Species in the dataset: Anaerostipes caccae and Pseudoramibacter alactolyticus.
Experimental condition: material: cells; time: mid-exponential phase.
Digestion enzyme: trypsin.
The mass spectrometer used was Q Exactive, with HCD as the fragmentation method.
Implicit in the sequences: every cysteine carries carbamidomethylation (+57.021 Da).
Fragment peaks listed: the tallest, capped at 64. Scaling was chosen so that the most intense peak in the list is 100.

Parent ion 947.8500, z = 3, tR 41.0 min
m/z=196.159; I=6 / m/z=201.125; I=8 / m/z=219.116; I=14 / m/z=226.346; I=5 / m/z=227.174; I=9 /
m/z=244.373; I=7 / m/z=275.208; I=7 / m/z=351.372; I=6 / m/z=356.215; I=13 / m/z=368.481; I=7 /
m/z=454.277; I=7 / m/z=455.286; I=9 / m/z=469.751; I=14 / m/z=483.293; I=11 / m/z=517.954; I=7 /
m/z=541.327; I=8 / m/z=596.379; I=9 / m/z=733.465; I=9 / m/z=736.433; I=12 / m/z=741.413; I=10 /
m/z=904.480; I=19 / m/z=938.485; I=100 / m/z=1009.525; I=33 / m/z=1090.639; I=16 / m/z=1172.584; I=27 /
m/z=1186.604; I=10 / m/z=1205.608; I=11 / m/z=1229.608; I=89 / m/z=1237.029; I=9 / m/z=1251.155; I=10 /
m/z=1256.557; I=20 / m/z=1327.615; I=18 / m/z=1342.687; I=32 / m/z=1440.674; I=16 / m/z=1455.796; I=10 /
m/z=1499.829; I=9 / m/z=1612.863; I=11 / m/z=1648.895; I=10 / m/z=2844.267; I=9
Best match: VLKEAEAYKGPSLIIGYAPCINHGIK - 0.90
Modified residues: only the fixed ones
Formula: C130H209N33O36S
Calculated mass: 2840.5259 Da
Explained intensity: 62%
Bond coverage: 12 of 25
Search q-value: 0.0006
Protein match: Pyruvate:ferredoxin oxidoreductase (nifJ, E6MEU9)
Protein positions: 1062-1087
Residues the ladder does not order: V1-K3, E6-A7, K9-L13, P19-N22, H23-K26
Peak labels:
ion	m/z
y4	454.277
y8	938.485
y8++	469.751
y9 +A	1009.525
y10 +Y	1172.584
y11 +G	1229.608
y12 +I	1342.687
y13 +I	1455.796
y22++	1186.604
y23++ +E	1251.155
b5	541.327
b7 +EA	741.413
b8 +Y	904.480
b14	1499.829
internal SL	201.125
internal LI	227.174